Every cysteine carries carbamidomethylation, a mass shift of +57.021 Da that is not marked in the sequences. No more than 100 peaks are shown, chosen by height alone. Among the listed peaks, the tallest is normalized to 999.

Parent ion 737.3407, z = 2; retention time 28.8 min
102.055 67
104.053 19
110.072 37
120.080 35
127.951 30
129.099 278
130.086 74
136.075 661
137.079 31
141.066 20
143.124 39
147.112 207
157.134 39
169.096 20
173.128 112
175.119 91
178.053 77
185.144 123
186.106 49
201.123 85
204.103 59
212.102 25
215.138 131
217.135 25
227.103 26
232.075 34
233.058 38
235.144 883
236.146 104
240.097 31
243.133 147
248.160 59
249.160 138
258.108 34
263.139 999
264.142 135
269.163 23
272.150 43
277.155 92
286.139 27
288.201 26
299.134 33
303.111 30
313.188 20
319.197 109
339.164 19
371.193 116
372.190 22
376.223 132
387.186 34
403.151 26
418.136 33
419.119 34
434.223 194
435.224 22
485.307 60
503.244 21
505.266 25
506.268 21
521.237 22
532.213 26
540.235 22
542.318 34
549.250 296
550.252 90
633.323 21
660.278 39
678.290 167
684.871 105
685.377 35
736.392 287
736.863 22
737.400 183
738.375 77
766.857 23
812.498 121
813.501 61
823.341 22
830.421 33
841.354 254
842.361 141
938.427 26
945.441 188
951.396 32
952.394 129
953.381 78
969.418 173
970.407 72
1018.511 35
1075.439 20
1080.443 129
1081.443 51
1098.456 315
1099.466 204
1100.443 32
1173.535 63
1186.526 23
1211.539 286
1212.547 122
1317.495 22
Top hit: VYIEQYEN(+0.98)DATK
Est. probability: 0.99
Modified residues: deamidation on N8 | Monoisotopic mass: 1472.6671 Da | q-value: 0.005 | Observed mass: 1472.667 Da | Order not fixed by the main ion series: V1-Y2
Labelled peaks: y(1) (147.11), y(2) (248.16), y(3) (319.20), y(4) (434.22), y(5) (549.25), y(6) (678.29), y(7) (841.35), y(8) (969.42), y(9) (1098.46), y(10) (1211.54), b(2) (263.14), b(3) (376.22), b(4) (505.27), b(5) (633.32), y(1)-NH3 (130.09), y(6)-H2O (660.28), y(7)-H2O (823.34), y(8)-H2O (951.40), y(8)-NH3 (952.39), y(9)-H2O (1080.44), a(2) (235.14), internal-IE-CO (215.14), internal-EQ-H2O (240.10), internal-IE (243.13), internal-YI-CO (249.16), internal-EQ (258.11), internal-YI (277.16), internal-IEQ (371.19), imm E (102.06), imm Y (136.08), imm Y M+1 (137.08), a(2) M+1 (236.15), b(2) M+1 (264.14), y(4) M+1 (435.22), y(5) M+1 (550.25), y(7) M+1 (842.36), y(9)-H2O M+1 (1081.44), y(9) M+1 (1099.47), y(10) M+1 (1212.55)

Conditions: Source organism: Musa AAB Group. Sample details: material: fruit pulp; extract: phenol extraction, ammonium acetate precipitation, tryptic digest. enzyme=trypsin. Acquisition instrument: Q Exactive.